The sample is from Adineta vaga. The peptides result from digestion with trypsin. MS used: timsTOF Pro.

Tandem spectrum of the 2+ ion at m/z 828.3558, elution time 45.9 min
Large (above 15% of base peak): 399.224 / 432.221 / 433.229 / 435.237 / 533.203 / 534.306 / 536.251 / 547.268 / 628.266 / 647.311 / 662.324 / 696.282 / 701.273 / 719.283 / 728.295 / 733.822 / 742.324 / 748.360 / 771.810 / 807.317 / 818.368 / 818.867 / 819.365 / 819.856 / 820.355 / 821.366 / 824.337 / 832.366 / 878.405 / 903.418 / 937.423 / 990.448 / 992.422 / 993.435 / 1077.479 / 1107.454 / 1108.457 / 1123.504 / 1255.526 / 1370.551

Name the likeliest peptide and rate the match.
LSGC(cam)DWLQC(cam)TQC(cam)K - 99%

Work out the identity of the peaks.
533.203: b5, 536.251: y4, 696.282: y5, 701.273: b6-H2O, 719.283: b6, 728.295: y11++, 771.810: y12++, 807.317: y6-NH3, 824.337: y6, 832.366: b7, 937.423: y7, 1123.504: y8
Probable second peptide in the scan: MSTFLSSGDVEAQER, 2+, precursor 828.88. Ions: 432.221: y3, 903.418: y8, 990.448: y9, 1077.479: y10